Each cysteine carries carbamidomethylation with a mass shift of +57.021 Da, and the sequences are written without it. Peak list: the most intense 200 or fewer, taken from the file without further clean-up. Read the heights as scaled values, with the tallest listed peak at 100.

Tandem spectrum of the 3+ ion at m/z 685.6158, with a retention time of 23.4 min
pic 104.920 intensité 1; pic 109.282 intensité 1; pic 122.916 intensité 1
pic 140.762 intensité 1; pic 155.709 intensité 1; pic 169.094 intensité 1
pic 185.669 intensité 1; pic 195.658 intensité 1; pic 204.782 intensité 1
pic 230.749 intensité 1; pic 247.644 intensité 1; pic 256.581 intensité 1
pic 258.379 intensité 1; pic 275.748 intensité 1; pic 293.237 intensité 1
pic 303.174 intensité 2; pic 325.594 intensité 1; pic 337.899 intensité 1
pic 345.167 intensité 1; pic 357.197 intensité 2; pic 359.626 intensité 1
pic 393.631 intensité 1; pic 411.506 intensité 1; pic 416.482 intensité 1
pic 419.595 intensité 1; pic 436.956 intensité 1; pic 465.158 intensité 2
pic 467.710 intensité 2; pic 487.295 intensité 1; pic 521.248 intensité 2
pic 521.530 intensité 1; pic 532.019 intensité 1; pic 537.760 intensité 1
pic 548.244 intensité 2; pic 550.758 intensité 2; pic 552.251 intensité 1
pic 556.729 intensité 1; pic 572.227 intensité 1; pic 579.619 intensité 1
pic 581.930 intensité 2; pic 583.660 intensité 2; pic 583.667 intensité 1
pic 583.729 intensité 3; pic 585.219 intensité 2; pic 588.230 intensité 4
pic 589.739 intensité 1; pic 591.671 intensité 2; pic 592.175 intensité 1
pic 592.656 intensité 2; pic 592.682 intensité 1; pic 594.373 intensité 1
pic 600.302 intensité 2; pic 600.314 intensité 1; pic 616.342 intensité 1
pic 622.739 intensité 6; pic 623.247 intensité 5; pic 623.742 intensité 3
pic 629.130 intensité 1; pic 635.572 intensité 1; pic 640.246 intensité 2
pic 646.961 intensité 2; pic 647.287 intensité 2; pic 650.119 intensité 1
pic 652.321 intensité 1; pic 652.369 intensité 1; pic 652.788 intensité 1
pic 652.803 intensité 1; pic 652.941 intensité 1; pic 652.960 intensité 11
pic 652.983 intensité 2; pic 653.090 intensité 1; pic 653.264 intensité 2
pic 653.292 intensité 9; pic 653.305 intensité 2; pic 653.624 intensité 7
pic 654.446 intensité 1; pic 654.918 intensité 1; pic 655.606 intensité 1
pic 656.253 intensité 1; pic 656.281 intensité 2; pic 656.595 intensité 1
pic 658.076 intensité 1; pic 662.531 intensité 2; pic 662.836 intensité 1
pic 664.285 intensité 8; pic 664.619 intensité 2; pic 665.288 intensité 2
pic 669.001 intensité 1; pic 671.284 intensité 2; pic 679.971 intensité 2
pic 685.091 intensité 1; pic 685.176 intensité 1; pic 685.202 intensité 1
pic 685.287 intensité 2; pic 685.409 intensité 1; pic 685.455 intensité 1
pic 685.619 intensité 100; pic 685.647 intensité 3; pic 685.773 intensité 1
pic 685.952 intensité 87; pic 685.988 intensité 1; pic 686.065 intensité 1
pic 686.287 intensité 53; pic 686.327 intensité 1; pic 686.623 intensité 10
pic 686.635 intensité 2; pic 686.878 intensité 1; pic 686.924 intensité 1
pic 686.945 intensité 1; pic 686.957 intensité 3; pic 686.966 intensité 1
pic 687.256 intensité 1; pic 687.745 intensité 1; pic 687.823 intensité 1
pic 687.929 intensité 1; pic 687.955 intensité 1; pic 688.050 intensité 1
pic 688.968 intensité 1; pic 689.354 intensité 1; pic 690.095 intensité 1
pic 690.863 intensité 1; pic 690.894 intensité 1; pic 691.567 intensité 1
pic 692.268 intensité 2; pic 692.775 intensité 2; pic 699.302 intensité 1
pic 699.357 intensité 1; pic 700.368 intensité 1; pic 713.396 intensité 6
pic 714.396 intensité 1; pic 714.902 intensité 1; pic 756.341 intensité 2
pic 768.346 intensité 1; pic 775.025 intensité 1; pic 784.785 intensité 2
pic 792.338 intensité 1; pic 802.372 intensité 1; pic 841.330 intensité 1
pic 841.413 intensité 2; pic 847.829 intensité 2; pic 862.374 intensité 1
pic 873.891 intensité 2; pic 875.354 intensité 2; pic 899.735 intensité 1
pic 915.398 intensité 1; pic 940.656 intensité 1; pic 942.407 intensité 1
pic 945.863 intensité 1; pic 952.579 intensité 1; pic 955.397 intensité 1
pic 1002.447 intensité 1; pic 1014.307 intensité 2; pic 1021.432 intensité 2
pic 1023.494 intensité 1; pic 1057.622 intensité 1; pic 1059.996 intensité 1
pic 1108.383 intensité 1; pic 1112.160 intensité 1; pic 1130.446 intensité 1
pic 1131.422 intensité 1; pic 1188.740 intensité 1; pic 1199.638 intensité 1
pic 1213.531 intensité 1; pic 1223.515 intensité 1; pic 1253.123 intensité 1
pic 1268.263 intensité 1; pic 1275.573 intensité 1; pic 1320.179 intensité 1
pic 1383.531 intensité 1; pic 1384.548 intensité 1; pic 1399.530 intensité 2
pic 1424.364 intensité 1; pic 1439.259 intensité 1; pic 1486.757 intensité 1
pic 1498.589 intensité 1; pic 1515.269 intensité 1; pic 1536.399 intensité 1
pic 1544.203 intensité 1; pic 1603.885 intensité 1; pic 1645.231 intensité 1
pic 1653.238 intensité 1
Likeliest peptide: RRDEDM(+15.99)LY(+79.97)S(+79.97)PELAQR
Probability: 0.99
Modifications: oxidation on M6, phosphorylation on Y8 and phosphorylation on S9 | Monoisotopic mass: 2053.8330 Da | Precursor mass error: -3.6 ppm | Matched intensity: 67% | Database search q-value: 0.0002 | From protein: WW domain-binding protein 11 (WBP11, Q9Y2W2) | Location: 229-243 | Residues the ladder does not order: R1-E4, M6-Y8, Q14-R15
What each peak is:
mz,ion
303.174,y2
487.295,y4
616.342,y5
713.396,y6
357.197,y6++
1383.531,y10
692.268,y10++
1498.589,y11
588.230,b8++
784.785,b11++
841.330,b12++
862.374,y7-H2O
915.398,b7-NH3
622.739,b9-H3PO4++
792.338,b12-H3PO4++
652.960,precursor-H3PO4+++
664.285,precursor-CH4SO+++
685.619,precursor+++
623.247,b9-H3PO4++ 13C
664.619,precursor-CH4SO+++ 13C
685.952,precursor+++ 13C
686.287,precursor+++ 13C2
686.623,precursor+++ 13C3
692.775,y10++ 13C
714.396,y6 13C

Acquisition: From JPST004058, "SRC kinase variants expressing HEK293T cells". Taxonomy: Homo sapiens. Sample conditions: strain: HEK293T; material: cell lysate; extract: TiO2 phosphopeptide enrichment. Proteins were proteolysed with trypsin.